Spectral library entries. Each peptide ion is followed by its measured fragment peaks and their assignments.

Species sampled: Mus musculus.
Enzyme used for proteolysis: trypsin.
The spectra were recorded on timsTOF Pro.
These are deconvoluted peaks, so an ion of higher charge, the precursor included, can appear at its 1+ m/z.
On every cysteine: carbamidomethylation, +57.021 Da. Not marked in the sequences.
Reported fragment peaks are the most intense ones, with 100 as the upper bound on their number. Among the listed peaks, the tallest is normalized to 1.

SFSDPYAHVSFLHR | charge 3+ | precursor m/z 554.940
235.107/0.06(b2) 289.162/0.02 295.150/0.02(y2-NH3)
300.080/0.02 300.115/0.05 305.119/0.05
332.162/0.03(internal-PYA) 347.100/0.03 356.178/0.05
424.552/0.05 425.733/0.04 431.709/0.04
433.726/0.05 444.189/0.05(b8-H2O++) 447.184/0.04(internal-FSDP)
448.186/0.09 470.159/0.04 470.223/0.05
484.269/0.08 486.740/0.05 525.277/0.06
534.220/0.08(b5) 540.288/0.18 546.260/0.04
547.710/0.04 548.621/0.05 558.258/0.04
562.795/0.04 576.356/0.04 612.157/0.05
615.824/0.04 633.793/0.04 642.333/0.05(y5-NH3)
643.283/0.05 657.015/0.05 658.323/0.05
659.361/0.42(y5) 665.871/0.06 671.275/0.10
698.357/0.06 699.410/0.04 712.347/0.04
720.338/0.04 721.847/0.05 758.432/0.25(y6)
759.426/0.09 770.344/0.05 776.937/0.04
781.433/0.05 788.403/0.05 788.885/0.06
792.404/0.04 819.422/0.03 822.399/0.03
828.973/0.04 831.377/0.03 842.386/0.02
874.458/0.04 879.218/0.01 894.414/0.02
895.493/0.44(y7) 920.417/0.03 948.524/0.02(y8-H2O)
966.522/0.22(y8) 998.583/0.02 1050.527/0.03
1129.579/0.21(y9) 1151.512/0.10 1173.893/0.02
1226.639/1.00(y10) 1323.984/0.04 1341.666/0.23(y11)
1410.683/0.15(y12-H2O) 1416.637/0.05 1428.697/0.76(y12)
1541.669/0.08 1597.753/0.03 2090.554/0.03
3555.644/0.36
Confidence in the match: 99%